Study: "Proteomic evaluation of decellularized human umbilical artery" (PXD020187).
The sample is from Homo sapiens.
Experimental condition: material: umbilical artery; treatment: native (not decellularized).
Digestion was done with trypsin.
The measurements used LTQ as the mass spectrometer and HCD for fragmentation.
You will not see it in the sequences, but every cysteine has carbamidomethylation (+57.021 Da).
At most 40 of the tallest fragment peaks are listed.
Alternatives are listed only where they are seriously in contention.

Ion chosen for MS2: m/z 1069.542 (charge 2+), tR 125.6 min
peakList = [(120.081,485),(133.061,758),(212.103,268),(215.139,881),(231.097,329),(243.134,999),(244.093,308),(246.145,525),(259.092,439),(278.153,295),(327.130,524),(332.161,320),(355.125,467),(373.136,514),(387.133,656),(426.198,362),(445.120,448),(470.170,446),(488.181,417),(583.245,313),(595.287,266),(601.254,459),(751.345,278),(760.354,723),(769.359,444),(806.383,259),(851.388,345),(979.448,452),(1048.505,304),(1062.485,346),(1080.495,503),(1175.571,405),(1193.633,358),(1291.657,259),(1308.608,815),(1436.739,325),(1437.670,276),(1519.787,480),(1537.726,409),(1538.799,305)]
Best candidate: EENVEIHQTLDQTLLELN
Est. probability: 90%
PTMs: none
Intensity explained: 54%
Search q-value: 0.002
Observed mass: 2137.069 Da
Interpreted peaks:
y1 133.061
y2 246.145
b2 259.092
b3 373.136
b7 851.388
b8 979.448
b9 1080.495
b11 1308.608
b13 1537.726
b13^2 769.359
b3-H2O 355.125
b9-H2O 1062.485
b10-H2O 1175.571
b13-H2O^2 760.354
a2 231.097
int(TL) 215.139
int(EI) 243.134
int(EN) 244.093